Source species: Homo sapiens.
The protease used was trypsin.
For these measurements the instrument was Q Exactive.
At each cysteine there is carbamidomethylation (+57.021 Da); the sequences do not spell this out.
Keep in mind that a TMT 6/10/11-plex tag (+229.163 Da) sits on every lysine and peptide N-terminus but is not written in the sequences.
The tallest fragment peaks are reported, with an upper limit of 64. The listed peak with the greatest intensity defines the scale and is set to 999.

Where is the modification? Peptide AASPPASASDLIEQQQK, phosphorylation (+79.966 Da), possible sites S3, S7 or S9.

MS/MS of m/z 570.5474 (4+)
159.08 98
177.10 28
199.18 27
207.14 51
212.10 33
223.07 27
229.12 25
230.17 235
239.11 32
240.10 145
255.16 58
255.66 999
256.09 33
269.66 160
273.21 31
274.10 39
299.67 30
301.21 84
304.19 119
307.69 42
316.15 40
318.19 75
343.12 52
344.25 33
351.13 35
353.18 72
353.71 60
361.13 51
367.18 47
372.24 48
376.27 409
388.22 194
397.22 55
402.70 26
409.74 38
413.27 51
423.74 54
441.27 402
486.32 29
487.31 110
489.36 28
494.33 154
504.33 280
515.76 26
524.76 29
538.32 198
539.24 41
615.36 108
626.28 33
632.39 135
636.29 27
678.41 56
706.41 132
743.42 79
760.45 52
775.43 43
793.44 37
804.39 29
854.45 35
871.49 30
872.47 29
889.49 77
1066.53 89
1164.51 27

It is on S3, making the peptide AAS[+79.9663]PPASASDLIEQQQK. A modification at S3 accounts for b_3 at 539.24, b_4 at 636.29 and b_6 at 804.39, whereas one at S7 does not. Supporting ion data: b_3 at 539.24, b_4 at 636.29 and b_6 at 804.39. Fit: S3, not S9.

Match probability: 0.99
Interpreted peaks: 376.27 y_1 +K; 504.33 y_2 +Q; 632.39 y_3 +Q; 760.45 y_4 +Q; 889.49 y_5 +E; 301.21 b_1 +A; 372.24 b_2 +A; 539.24 b_3 +S[+79.9663]; 636.29 b_4 +P; 804.39 b_6 +PA; 1164.51 b_10; 486.32 y_2-H2O; 487.31 y_2-NH3; 615.36 y_3-NH3; 743.42 y_4-NH3; 871.49 y_5-H2O; 872.47 y_5-NH3; 441.27 b_3-H3PO4; 538.32 b_4-H3PO4; 706.41 b_6-H3PO4; 793.44 b_7-H3PO4; 1066.53 b_10-H3PO4; 273.21 a_1; 344.25 a_2; 159.08 AS internal; 229.12 DL internal; 256.09 ASD-H2O internal; 274.10 ASD internal; 316.15 SDL internal; 353.18 PPAS internal; 361.13 SASD internal; 230.17 cleaved tag